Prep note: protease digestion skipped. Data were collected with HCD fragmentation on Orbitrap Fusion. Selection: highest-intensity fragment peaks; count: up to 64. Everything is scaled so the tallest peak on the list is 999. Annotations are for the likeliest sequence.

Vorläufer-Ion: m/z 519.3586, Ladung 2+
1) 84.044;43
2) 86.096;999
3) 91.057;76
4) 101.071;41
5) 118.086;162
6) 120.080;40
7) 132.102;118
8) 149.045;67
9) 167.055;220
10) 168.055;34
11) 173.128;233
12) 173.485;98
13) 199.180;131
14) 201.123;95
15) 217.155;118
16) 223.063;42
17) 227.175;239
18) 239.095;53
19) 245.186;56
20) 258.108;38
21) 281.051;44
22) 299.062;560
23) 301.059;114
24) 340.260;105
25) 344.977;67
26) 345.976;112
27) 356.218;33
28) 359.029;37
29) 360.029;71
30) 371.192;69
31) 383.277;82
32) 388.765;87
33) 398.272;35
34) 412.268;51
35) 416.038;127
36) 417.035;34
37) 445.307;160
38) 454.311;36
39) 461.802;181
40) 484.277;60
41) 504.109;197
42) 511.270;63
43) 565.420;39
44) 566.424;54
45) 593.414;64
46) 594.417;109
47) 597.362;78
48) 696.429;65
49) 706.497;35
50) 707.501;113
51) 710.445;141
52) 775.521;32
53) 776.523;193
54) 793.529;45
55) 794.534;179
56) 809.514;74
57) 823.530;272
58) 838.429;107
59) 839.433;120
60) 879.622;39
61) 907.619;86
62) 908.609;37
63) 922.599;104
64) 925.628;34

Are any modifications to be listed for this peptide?
No, nothing to report.

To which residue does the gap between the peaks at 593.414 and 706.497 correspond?
The spacing of 113.083 matches leucine or isoleucine (L/I), whose residue mass is 113.084.

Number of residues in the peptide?
Residues: 9.

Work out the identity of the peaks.
- 132.102: y1 +I
- 245.186: y2 +L
- 383.277: b3 +RLL
- 593.414: b5 +PL
- 706.497: b6 +L
- 793.529: b7 +S
- 227.175: y2-H2O
- 775.521: b7-H2O
- 565.420: a5
- 86.096: immonium L/I

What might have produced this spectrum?
RLLPLLSLI - probable / PRLLLLSLL - unlikely
More than one sequence is compatible with the scan.

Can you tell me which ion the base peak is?
The m/z 86.096 peak is immonium L/I, meaning the immonium ion of leucine or isoleucine.